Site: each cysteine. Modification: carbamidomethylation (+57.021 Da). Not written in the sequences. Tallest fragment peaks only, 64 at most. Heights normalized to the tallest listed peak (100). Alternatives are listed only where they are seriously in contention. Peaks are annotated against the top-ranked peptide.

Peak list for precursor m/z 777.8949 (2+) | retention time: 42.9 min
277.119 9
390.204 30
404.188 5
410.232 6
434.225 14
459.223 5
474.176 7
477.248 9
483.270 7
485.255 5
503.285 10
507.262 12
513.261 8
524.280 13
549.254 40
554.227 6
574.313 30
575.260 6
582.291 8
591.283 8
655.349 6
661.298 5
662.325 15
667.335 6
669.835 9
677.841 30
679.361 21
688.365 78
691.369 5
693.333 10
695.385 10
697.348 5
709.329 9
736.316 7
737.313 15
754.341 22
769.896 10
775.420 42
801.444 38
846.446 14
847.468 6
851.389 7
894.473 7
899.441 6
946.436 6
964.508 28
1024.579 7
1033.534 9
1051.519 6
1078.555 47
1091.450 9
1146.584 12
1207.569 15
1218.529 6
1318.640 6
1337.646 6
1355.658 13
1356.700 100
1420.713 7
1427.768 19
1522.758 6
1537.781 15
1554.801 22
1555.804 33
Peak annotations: y4+ at 390.204, b4-H2O+ at 459.223, y5+ at 503.285, internal FENY at 554.227, y6+ at 574.313, b5+ at 591.283, y12++ at 677.841, y7+ at 688.365, b6-H2O+ at 736.316, b6-NH3+ at 737.313, b6+ at 754.341, y8+ at 801.444, y9+ at 964.508, y10+ at 1078.555, y12-NH3+ at 1337.646
Proposed peptides:
1. TVFENYINAIGGEK [confident]
Formula: C70H107N17O23
Monoisotopic mass: 1553.7726 Da
Explained intensity: 36%
Bond coverage: 8 of 13
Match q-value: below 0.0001
Source protein: Predicted Zn-dependent peptidase (SAMN05444388_101391, A0A1M5GG65)
Protein positions: 482-495
Protein's organism: Flavobacterium johnsoniae
Neutral mass: 1553.775 Da

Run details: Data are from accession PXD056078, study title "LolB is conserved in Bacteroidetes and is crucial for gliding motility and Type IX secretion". The analysed material came from Flavobacterium johnsoniae. Proteolysis: trypsin. The instrument used was timsTOF Pro.